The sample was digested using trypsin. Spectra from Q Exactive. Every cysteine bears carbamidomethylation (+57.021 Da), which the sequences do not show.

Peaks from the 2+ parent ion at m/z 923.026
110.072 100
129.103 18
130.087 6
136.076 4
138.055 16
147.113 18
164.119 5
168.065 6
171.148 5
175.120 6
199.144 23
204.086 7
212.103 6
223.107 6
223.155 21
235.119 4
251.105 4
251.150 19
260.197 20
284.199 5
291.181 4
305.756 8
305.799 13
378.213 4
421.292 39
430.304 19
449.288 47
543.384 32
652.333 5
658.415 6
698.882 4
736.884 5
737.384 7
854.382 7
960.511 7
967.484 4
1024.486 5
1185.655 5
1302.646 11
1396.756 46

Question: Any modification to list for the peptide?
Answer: The answer is no.

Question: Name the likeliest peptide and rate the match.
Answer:
1. VVLHPNYHQVDIGLIK - very strong

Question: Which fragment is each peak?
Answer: 110.072 H immonium, 129.103 y1-H2O+, 130.087 y1-NH3+, 136.076 Y immonium, 147.113 y1+, 171.148 a2+, 199.144 b2+, 212.103 int. PN, 223.155 int. LH-CO, 235.119 int. HP, 251.150 int. LH, 260.197 y2+, 284.199 int. IGL, 421.292 a4+, 430.304 y4+, 449.288 b4+, 543.384 y5+, 658.415 y6+, 698.882 y12++, 736.884 b13++, 737.384 b13++ 13C, 960.511 b8+, 1185.655 y10+, 1302.646 b11+, 1396.756 y12+

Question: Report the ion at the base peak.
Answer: Ion H immonium is the peak at m/z 110.072: the immonium ion of histidine.